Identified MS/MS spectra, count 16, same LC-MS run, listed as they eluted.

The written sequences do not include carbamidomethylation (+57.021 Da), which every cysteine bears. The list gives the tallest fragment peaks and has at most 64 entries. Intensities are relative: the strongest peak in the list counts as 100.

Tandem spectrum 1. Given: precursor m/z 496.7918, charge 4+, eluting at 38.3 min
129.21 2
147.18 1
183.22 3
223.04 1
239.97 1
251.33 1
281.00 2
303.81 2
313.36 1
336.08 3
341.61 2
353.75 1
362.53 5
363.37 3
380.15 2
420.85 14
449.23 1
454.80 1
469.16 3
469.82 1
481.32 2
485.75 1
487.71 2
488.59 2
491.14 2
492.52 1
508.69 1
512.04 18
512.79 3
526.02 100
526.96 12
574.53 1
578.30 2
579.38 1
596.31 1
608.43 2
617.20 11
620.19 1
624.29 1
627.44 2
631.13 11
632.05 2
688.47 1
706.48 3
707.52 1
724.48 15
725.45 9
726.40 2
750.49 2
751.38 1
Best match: RTGAQIRGPIPLPTHIEK
Match probability: 99%
Competing matches: n/a
PTMs: none
Chemical formula: C88H150N28O24
Peak assignments:
mz,ion
420.85,b8^2
526.02,b10^2
631.13,b12^2
706.48,y6-H2O
707.52,y6-H2O 13C
724.48,y6
725.45,y6 13C

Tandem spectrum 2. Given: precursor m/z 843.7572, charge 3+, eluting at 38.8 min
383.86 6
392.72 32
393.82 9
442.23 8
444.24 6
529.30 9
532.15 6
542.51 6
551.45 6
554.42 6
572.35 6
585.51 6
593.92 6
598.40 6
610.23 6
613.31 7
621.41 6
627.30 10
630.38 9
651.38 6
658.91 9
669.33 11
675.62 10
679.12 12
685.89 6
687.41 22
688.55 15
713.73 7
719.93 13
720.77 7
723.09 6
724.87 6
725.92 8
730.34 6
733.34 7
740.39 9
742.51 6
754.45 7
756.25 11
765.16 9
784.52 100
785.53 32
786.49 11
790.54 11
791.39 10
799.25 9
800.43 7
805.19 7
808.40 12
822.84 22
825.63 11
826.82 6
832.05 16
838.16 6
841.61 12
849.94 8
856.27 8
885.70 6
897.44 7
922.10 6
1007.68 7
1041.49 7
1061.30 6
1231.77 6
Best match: ATASGEGLAGNKEGGSSASLPGTSPVAR
Match probability: 90%
Competing matches: n/a
PTMs: none
Chemical formula: C103H173N33O41
Peak assignments:
mz,ion
392.72,y8^2
442.23,y4
529.30,y5
593.92,b13^2
630.38,y6
669.33,b8-H2O or y7-H2O
687.41,y7
740.39,b9-H2O
784.52,y8
785.53,y8 13C

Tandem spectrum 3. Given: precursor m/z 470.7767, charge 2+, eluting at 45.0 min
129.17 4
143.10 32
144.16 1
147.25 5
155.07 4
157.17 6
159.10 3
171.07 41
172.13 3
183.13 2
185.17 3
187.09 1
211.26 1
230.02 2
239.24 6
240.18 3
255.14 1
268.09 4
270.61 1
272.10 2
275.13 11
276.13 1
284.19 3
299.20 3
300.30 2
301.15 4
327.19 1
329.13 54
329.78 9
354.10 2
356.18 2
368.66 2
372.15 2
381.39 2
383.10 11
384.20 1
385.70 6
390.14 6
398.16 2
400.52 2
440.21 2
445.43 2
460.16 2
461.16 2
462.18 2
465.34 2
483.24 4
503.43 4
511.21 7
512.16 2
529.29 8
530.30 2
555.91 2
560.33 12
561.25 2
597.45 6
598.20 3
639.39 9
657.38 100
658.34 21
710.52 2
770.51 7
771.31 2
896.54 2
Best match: AVIPGIDGAK
Match probability: 99%
Competing matches: n/a
PTMs: none
Chemical formula: C42H73N11O13
Peak assignments:
mz,ion
129.17,y1-H2O
143.10,a2
147.25,y1
171.07,b2
275.13,y3
284.19,b3
329.13,y7^2
385.70,y8^2
390.14,y4
503.43,y5
560.33,y6
561.25,y6 13C
639.39,y7-H2O
657.38,y7
658.34,y7 13C
770.51,y8

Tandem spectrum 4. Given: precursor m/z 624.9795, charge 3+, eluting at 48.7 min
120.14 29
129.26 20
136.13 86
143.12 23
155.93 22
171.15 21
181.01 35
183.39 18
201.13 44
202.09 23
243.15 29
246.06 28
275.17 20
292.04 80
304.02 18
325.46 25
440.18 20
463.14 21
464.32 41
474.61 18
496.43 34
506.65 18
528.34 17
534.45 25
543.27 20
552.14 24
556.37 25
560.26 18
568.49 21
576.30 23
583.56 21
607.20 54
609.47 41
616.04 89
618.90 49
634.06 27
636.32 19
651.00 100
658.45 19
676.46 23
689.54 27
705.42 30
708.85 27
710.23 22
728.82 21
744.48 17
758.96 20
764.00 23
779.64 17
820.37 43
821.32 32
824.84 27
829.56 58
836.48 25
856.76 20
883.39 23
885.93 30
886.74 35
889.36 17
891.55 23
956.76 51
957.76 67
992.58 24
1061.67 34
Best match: SGAGGQDPAALKDAAVSAMR
Match probability: 90%
Competing matches: n/a
PTMs: none
Chemical formula: C76H129N25O28S
Peak assignments:
mz,ion
440.18,b6-H2O
463.14,b11^2
464.32,y4
534.45,y16^3
651.00,y13^2
705.42,y7 or b16^2
708.85,y14^2
820.37,y8
829.56,y17^2
1061.67,y10

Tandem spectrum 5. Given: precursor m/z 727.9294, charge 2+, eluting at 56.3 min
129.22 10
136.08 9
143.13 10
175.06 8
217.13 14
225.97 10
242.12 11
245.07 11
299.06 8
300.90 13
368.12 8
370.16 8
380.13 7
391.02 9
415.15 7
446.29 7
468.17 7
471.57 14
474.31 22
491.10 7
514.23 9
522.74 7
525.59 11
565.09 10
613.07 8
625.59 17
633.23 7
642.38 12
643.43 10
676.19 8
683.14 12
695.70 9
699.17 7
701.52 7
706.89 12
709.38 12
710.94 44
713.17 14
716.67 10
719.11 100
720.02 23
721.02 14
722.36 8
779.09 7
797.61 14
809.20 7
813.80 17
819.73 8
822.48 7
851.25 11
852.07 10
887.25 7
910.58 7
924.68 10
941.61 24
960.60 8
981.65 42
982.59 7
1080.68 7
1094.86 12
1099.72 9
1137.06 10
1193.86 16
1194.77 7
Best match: MILRQPLEIVSR
Match probability: 99%
Competing matches: n/a
PTMs: none
Chemical formula: C64H115N19O17S
Peak assignments:
mz,ion
175.06,y1
217.13,a2
245.07,b2
471.57,y8^2
474.31,y4
514.23,b4
625.59,b5-NH3
642.38,b5
716.67,y6
719.11,p-H2O^2
722.36,b6-NH3
813.80,y7
924.68,y8-NH3
941.61,y8
981.65,b8
982.59,b8 13C
1080.68,y9-NH3
1094.86,b9
1193.86,b10
1194.77,b10 13C

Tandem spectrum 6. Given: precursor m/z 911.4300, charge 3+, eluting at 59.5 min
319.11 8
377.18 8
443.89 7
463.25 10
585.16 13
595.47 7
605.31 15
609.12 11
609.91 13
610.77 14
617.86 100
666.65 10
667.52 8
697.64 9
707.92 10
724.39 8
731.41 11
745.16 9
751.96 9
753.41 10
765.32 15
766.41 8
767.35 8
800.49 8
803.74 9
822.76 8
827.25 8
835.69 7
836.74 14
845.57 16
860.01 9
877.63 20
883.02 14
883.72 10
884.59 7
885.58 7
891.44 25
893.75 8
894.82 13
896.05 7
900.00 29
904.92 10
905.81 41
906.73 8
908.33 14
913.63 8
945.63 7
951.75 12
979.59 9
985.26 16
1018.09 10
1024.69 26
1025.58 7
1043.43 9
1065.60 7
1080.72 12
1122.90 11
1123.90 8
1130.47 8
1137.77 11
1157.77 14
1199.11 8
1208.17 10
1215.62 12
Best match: FRGPGTDLTVGLADDHEWCGGATTAK
Match probability: 90%
Competing matches: n/a
PTMs: only the fixed ones
Chemical formula: C117H178N34O40S
Peak assignments:
mz,ion
319.11,y3
605.31,y7
724.39,y13^2
731.41,b7
765.32,y8
766.41,y8 13C
827.25,b16^2
891.44,b17^2
894.82,y17^2
905.81,p-H2O^3
945.63,b9
1080.72,y10

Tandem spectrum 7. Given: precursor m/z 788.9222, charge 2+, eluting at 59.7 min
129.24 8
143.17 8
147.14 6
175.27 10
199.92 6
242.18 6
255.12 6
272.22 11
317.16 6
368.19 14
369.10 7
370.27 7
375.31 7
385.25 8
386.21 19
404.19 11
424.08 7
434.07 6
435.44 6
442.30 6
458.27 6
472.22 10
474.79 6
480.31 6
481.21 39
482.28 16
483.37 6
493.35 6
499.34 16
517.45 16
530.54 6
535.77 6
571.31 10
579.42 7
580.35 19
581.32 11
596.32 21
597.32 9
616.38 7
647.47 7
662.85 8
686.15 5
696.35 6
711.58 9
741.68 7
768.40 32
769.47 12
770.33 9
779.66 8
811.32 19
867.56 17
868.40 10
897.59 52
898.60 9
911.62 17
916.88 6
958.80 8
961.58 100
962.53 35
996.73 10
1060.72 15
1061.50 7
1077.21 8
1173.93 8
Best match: SSTGALVPM[+15.9949]GTLASIR
Match probability: 90%
Competing matches: n/a
PTMs: oxidation on M9
Chemical formula: C66H117N19O23S
Peak assignments:
mz,ion
147.14,a2
175.27,y1 or b2
375.31,y3
386.21,b5-H2O
404.19,b5
481.21,y9^2
499.34,b6-H2O
517.45,b6
616.38,b7
961.58,y9
962.53,y9 13C
1060.72,y10
1173.93,y11

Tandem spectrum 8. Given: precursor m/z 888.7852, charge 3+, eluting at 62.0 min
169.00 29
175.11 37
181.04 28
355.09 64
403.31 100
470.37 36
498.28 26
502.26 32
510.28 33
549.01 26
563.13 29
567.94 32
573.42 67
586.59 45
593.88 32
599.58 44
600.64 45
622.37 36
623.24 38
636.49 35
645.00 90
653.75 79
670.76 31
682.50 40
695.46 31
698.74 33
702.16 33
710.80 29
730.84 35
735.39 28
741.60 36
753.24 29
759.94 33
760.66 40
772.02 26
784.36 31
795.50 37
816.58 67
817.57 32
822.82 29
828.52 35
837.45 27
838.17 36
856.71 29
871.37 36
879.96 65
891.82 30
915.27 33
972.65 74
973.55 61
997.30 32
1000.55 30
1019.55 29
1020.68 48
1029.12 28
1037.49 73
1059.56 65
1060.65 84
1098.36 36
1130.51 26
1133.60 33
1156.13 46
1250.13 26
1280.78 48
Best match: QIAMHVAATNPTALDASGVDQAVVER
Match probability: 99%
Competing matches: n/a
PTMs: none
Chemical formula: C112H186N34O39S
Peak assignments:
mz,ion
175.11,y1
403.31,y3
502.26,y4
567.94,b11^2
573.42,y5
653.75,b13^2
710.80,b14^2
735.39,y22-H2O^3
816.58,y7
817.57,y7 13C
871.37,y17^2
972.65,y9
1019.55,b10-H2O
1037.49,b10
1059.56,y10
1130.51,y11

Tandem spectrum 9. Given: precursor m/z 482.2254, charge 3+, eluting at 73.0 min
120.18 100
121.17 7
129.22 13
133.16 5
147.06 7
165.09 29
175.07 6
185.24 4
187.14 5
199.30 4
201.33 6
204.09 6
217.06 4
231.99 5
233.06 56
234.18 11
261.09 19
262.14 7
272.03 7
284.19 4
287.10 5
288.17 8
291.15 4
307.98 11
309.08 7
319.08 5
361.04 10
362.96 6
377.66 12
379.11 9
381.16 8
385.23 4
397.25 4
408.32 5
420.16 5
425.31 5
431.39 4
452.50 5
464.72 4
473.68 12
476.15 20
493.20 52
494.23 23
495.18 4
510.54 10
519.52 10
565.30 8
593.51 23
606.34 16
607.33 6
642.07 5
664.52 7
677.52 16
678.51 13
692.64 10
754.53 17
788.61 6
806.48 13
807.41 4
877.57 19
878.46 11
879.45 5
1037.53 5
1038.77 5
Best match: QYSDLYGPTTGDK
Match probability: 90%
Competing matches: n/a
PTMs: none
Chemical formula: C63H93N15O24
Peak assignments:
mz,ion
129.22,y1-H2O
147.06,y1
261.09,y5^2
319.08,y3
361.04,b3-H2O
379.11,b3
420.16,y4
476.15,b4-H2O or y9^2

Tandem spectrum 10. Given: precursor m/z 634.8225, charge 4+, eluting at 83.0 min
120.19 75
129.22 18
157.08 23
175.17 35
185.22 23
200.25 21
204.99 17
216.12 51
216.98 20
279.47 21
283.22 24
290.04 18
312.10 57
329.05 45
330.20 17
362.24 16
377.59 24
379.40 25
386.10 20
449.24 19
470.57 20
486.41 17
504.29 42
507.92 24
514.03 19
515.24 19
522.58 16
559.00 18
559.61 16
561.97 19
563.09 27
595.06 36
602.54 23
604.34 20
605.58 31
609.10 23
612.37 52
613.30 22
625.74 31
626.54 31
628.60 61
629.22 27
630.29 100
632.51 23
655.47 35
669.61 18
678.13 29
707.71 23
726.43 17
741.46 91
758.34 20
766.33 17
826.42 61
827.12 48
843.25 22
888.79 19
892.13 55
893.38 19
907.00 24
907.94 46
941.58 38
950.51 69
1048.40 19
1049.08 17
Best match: SQILGGVVMGIGSALHEESMLDHR
Match probability: 90%
Competing matches: n/a
PTMs: none
Chemical formula: C107H178N32O35S2
Peak assignments:
mz,ion
157.08,y1-H2O or y2^2
175.17,y1
216.12,b2
312.10,y2
329.05,b3
595.06,y16^3
630.29,p-H2O^4
655.47,b7
669.61,y11^2
726.43,a8
741.46,y13^2
758.34,y6
826.42,y15^2
892.13,y16^2
941.58,y17^2
1048.40,y20^2

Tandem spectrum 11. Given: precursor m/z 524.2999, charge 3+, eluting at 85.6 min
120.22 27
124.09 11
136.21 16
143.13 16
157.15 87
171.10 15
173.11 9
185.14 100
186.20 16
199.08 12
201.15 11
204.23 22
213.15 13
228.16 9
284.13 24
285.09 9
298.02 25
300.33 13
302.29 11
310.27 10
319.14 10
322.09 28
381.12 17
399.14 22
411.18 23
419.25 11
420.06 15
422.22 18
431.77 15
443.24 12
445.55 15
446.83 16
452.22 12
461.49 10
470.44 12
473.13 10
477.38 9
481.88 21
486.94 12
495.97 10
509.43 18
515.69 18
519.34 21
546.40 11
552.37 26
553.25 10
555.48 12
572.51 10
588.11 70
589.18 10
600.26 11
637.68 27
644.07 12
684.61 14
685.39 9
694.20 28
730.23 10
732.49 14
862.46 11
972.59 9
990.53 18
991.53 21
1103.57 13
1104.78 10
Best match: ALLVALEEWVKDGK
Match probability: 99%
Competing matches: n/a
PTMs: none
Chemical formula: C73H119N17O21
Peak assignments:
mz,ion
157.15,a2
185.14,b2
204.23,y2
319.14,y3
495.97,y8^2
546.40,y5
552.37,y9^2
588.11,y10^2
637.68,y11^2
684.61,b12^2
694.20,y12^2
732.49,y6
990.53,y8
1103.57,y9

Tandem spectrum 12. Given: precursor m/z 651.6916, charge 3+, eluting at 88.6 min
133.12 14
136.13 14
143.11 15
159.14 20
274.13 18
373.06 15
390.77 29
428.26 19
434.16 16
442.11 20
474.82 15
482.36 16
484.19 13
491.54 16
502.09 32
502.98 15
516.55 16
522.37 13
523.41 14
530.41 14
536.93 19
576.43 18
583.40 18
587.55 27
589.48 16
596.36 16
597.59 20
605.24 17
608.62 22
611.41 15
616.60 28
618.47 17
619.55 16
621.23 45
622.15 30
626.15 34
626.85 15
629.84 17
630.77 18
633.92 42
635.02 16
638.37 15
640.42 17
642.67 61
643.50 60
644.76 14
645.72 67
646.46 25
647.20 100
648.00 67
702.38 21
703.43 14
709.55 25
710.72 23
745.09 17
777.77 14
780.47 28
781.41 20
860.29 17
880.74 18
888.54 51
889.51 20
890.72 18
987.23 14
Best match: RLGGPDLAVSVWDAIEVR
Match probability: 99%
Competing matches: n/a
PTMs: none
Chemical formula: C87H141N25O26
Peak assignments:
mz,ion
159.14,W immonium
274.13,y2
390.77,b8^2
484.19,b10^2
516.55,y4
587.55,y5 or y10^2
596.36,b6
626.15,b12^2
645.72,p-H2O^3
702.38,y6
709.55,b7
780.47,b8
888.54,y7
889.51,y7 13C

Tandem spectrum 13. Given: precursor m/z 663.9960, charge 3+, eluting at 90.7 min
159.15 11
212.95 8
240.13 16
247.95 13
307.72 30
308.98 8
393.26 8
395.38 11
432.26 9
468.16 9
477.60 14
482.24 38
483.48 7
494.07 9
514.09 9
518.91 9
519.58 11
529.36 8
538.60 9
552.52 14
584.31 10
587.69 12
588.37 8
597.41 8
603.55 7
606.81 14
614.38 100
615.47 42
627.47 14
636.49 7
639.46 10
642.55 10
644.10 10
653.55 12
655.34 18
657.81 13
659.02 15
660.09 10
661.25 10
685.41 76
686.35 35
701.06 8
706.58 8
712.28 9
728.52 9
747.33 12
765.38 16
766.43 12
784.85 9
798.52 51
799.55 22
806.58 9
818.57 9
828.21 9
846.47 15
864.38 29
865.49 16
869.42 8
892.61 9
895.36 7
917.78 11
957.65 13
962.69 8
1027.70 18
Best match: SCEDSWVVASALAPLTQR
Match probability: 99%
Competing matches: n/a
PTMs: only the fixed ones
Chemical formula: C85H136N24O29S
Peak assignments:
mz,ion
159.15,W immonium
307.72,y5^2
482.24,b8^2
597.41,y5-NH3
614.38,y5
615.47,y5 13C
653.55,b12^2
685.41,y6
686.35,y6 13C
706.58,y13^2
728.52,b14-H2O^2
765.38,b6
798.52,y7
799.55,y7 13C
864.38,b7
865.49,b7 13C
869.42,y8
1027.70,y10

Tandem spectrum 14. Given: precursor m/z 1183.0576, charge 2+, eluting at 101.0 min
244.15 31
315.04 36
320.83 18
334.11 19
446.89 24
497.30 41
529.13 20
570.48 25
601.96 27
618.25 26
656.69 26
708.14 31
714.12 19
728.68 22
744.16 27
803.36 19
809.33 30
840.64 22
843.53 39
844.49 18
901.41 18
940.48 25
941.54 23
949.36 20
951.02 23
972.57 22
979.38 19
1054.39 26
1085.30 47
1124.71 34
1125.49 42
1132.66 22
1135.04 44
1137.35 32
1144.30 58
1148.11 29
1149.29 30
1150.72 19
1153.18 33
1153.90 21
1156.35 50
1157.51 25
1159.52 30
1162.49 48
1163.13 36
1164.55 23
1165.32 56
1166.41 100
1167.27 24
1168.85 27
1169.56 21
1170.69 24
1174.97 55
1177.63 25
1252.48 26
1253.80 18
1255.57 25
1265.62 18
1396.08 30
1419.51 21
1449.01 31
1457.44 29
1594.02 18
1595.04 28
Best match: AEGGAEAWAQAAQAIMTTDTFPK
Match probability: 90%
Competing matches: n/a
PTMs: none
Chemical formula: C103H157N27O35S
Peak assignments:
mz,ion
244.15,y2
315.04,b4
497.30,b6-H2O
708.14,y6
744.16,a8
809.33,y7
843.53,b9
844.49,b9 13C
940.48,y8
1054.39,y20^2
1124.71,y10
1174.97,p-NH3^2
1252.48,y11

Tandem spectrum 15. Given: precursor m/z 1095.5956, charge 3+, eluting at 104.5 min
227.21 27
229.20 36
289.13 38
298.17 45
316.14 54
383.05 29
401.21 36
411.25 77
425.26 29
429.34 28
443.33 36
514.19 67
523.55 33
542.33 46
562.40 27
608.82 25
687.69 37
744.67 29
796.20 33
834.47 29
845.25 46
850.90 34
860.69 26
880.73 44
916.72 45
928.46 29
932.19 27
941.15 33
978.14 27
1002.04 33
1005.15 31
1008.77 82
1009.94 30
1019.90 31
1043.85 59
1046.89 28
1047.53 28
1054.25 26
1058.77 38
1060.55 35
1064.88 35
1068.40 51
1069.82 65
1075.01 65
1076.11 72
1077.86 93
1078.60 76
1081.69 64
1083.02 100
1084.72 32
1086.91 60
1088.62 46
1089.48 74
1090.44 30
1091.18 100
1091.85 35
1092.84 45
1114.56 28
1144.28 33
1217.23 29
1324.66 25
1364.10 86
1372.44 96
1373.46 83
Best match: VESLLPITNPTVHQQVLDQIMLANLLDNR
Match probability: 90%
Competing matches: n/a
PTMs: none
Chemical formula: C144H242N40O45S
Peak assignments:
mz,ion
229.20,b2
289.13,y2
316.14,b3
429.34,b4
542.33,b5
744.67,y6
845.25,y22^3
928.46,y8
1019.90,y27^3
1047.53,b10-NH3
1060.55,y18^2
1372.44,y24^2

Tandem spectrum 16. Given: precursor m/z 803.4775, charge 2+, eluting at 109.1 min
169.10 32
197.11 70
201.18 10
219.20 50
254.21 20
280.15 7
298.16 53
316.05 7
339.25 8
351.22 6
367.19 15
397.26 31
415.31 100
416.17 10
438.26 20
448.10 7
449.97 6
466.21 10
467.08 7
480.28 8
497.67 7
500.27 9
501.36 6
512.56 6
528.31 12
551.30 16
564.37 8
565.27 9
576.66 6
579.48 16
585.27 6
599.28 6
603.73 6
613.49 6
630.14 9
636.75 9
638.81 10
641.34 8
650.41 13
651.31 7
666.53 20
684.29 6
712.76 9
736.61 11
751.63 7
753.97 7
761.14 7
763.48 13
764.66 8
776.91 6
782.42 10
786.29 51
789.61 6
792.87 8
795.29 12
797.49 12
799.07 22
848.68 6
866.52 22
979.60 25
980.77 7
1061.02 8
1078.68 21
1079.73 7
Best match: LAETLAPLLAGGPARR
Match probability: 90%
Competing matches: n/a
PTMs: none
Chemical formula: C71H124N22O20
Peak assignments:
mz,ion
397.26,b4-H2O
415.31,b4
416.17,b4 13C
500.27,a5
528.31,b5
599.28,b6
613.49,y6
666.53,y7-H2O
684.29,y7
795.29,p-NH3^2
797.49,y8
1078.68,y11

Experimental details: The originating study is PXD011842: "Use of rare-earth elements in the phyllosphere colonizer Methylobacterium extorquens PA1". In terms of species, the sample is from Methylorubrum extorquens PA1. The study examines how rare-earth elements such as La3+ regulate methanol dehydrogenases and other proteins in the phyllosphere bacterium Methylobacterium extorquens PA1. Proteomes of bacteria recovered from Arabidopsis thaliana leaves (in planta) were compared with those of bacteria grown on plates, and La3+-regulated proteins were identified in defined media. Cells lysed in 8 M urea by sonication, reduced with TCEP, alkylated with iodoacetamide, trypsin-digested, C18-desalted; nanoLC on a 50 cm EASY-Spray C18 column, Orbitrap Fusion DDA top-speed with HCD and ion-trap MS2. The sample: strain: PA1; material: bacterial cells; setting: in planta (Arabidopsis thaliana phyllosphere). Proteolysis was carried out with trypsin. Data were collected with HCD fragmentation on Orbitrap Fusion. Fragment tolerance: 0.5 m/z.